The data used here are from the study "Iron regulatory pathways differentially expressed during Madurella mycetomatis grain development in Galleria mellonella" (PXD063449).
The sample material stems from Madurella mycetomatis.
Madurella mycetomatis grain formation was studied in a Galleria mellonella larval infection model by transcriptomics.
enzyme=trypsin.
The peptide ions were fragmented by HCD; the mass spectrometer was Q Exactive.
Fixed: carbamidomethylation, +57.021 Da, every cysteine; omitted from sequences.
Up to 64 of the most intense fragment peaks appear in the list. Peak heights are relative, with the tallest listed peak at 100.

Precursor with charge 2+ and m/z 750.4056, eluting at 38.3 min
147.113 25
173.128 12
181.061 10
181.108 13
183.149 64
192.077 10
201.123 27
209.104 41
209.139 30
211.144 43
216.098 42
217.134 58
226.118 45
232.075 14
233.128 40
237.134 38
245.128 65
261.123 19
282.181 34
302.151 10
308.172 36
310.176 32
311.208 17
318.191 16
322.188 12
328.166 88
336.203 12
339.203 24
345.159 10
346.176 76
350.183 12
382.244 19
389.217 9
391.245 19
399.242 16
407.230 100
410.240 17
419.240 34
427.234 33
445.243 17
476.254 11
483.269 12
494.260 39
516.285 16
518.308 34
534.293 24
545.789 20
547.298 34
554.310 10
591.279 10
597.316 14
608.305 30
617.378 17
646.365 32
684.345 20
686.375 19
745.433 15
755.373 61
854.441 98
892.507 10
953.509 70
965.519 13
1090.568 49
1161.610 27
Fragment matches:
  407.230 y_3
  854.441 y_7
  953.509 y_8
  755.373 y_6
  1090.568 y_9
  226.118 b_3
  494.260 y_4
  308.172 internal AHV
  518.308 internal PLAHV
  547.298 b_6
  282.181 internal APL
  419.240 internal PLAH
  310.176 y_2
  646.365 b_7
  608.305 y_5
  1161.610 y_10
  147.113 y_1
  339.203 b_4
  545.789 y_9^2
  382.244 a_5
  686.375 y_12^2
  410.240 b_5
  617.378 internal PLAHVV
  311.208 a_4
  745.433 b_8
  483.269 internal HVVF
  336.203 internal HVV
  322.188 internal LAH
  476.254 y_4-H2O
  892.507 b_9
  591.279 y_5-NH3
  389.217 y_3-H2O
Proposed sequence: GAPLAHVVFNSPYK
Posterior probability: 0.99
Modified residues: none | Chemical formula: C71H106N18O18 | Calculated mass: 1498.7932 Da | Precursor error: +2.3 ppm | Matched intensity: 52% | Backbone bonds with an ion: 12 of 13 | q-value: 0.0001 | Stretches of unproven order: G1-A2